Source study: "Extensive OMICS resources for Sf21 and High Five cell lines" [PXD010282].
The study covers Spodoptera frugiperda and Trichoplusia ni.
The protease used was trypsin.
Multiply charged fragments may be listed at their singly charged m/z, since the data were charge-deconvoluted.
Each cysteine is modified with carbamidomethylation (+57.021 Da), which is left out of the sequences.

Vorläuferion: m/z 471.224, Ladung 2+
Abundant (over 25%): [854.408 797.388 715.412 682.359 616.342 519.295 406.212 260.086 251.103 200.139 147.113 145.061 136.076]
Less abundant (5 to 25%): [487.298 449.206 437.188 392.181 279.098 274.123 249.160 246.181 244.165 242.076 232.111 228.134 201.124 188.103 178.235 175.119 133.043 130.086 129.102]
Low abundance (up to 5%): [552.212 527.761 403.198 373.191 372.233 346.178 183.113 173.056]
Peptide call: SGDYLCVK
Match confidence: firm, 99%
Runners-up: none
Formula: C40H64N10O14S | Theoretical neutral mass: 940.4324 Da | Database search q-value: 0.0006
Identified fragments: y1 (147.113), y2 (246.181), y3 (406.212), y4 (519.295), y5 (682.359), y6 (797.388), y7 (854.408), b2 (145.061), b3 (260.086), y1-18 (129.102), y1-17 (130.086), b3-18 (242.076), internal GD (173.056), internal DY-28 (251.103), internal LC (274.123), internal DY (279.098), internal LCV (373.191), internal DYL (392.181), internal YLC (437.188), internal GDYL (449.206), internal DYLC (552.212), imm. C(cam) (133.043), imm. Y (136.076)